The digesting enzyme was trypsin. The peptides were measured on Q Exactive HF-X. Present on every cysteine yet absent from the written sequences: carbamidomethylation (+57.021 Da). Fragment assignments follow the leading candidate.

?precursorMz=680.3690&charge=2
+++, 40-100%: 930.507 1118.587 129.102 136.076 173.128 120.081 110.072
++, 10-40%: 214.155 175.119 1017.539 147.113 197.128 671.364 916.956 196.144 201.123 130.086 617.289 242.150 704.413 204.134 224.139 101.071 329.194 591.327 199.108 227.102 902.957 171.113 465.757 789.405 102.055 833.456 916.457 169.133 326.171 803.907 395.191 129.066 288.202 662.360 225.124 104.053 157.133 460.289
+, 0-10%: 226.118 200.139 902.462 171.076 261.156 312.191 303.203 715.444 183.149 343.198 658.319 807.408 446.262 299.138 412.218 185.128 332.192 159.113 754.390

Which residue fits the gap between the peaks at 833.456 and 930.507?
The two peaks differ by 97.051; this matches proline (P), residue mass 97.053.

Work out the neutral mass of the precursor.
In daltons, 1358.723, from (m/z − 1.00728) × 2.

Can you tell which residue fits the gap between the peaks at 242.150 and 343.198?
A residue mass of 101.048, that of threonine (T), matches the observed gap of 101.048.

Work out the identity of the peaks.
y(1) 175.119
y(4) 460.289
y(5) 591.327
y(6) 704.413
y(7) 833.456
y(8) 930.507
y(8)++ 465.757
y(9) 1017.539
y(10) 1118.587
b(2) 242.150
b(3) 343.198
b(2)-H2O 224.139
b(2)-NH3 225.124
b(3)-NH3 326.171
b(4)-H2O 412.218
a(1) 101.071
a(2) 214.155
precursor-H2O++ 671.364
immonium E 102.055
immonium M 104.053

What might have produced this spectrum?
QLTSPELMALTR
Confidence: 99%
Other possibilities: none found

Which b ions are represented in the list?
b2 and b3.

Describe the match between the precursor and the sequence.
The error is +0.5 ppm relative to the theoretical m/z of 680.3687.